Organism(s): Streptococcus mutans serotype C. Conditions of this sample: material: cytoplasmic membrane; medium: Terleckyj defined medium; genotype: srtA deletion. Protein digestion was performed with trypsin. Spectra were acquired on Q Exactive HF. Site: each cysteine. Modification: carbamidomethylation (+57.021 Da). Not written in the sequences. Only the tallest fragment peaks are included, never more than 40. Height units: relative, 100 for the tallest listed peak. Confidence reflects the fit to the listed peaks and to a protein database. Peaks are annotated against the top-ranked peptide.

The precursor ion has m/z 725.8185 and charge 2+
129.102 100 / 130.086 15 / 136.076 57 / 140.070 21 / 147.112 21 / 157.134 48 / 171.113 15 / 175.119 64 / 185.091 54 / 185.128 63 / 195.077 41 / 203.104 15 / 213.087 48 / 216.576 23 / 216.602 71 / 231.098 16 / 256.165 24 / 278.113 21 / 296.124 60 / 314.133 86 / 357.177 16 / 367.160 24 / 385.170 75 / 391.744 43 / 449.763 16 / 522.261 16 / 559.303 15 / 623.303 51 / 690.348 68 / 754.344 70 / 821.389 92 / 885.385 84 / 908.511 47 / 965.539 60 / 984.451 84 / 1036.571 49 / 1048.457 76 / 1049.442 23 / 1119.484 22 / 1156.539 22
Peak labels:
147.11 y1+ +K
522.26 y4+ +DM[+15.9949]L
623.30 y5+ +T
754.34 y6+ +M
885.39 y7+ +M
1048.46 y8+ +Y
1119.48 y9+ +A
231.10 b2+ +ET
129.10 y1-H2O+
130.09 y1-NH3+
559.30 y5-CH4SO+
690.35 y6-CH4SO+
821.39 y7-CH4SO+
984.45 y8-CH4SO+
1156.54 y10-CH4SO+
213.09 b2-H2O+
314.13 b3-H2O+
385.17 b4-H2O+
203.10 a2+
136.08 Imm-Y
Top hit: ETTAYMMTDM[+15.9949]LK
Probability: 99%
Modified residues: oxidation on M10 | Elemental formula: C60H99N13O22S3 | Error: +2.4 ppm | Matched intensity: 57% | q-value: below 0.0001 | Source protein: Penicillin-binding protein PBP1A (pbp1a, A0AAX1K0V0) | Protein positions: 555-566 | Neutral mass: 1449.622 Da